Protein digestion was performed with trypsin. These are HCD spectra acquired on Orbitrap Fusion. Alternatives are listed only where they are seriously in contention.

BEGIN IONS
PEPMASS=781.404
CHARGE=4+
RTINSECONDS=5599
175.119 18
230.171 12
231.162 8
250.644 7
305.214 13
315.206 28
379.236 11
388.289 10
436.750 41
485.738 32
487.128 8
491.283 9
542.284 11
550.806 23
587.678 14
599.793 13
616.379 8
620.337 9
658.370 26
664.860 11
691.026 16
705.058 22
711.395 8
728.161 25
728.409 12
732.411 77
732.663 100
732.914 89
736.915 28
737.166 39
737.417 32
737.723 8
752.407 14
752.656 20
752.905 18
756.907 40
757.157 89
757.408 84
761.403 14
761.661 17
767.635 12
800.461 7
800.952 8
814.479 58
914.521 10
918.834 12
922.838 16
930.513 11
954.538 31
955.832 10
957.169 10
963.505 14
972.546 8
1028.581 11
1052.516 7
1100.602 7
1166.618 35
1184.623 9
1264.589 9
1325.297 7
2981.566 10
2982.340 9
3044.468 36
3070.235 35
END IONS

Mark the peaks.
y1 at 175.12; y5 at 616.38; y7 at 814.48; y9 at 1052.52; y11 at 1264.59; b1^2+ at 231.16; b5^2+ at 485.74; b6^2+ at 542.28; b7^2+ at 599.79; b10^3+ at 620.34; b12^3+ at 691.03; y9-H3PO4 at 954.54; y11-H3PO4 at 1166.62; b3-H3PO4^2+ at 315.21; b4-H3PO4^2+ at 379.24; b5-H3PO4^2+ at 436.75; b7-H3PO4 at 1100.60; b7-H3PO4^2+ at 550.81; b9-H3PO4^2+ at 664.86; precursor-H3PO4^4+ at 756.91; whole tag at 305.21; precursor-H3PO4^4+ M+1 at 757.16; precursor-H3PO4^4+ M+2 at 757.41

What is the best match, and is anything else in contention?
[TMTpro]-RVS[Phospho]QDLDVEK[TMTpro]PDAS[Phospho]PTSLQLR (99%)

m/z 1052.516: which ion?
Ion y9 is the peak at m/z 1052.516: the last 9 residues (ASPTSLQLR), charge 1+.

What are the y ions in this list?
y1, y5, y7, y9 and y11.

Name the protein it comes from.
SAM and SH3 domain-containing protein 1 (Sash1, P59808), residues 81 to 101.

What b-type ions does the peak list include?
b1, b5, b6, b7, b10 and b12.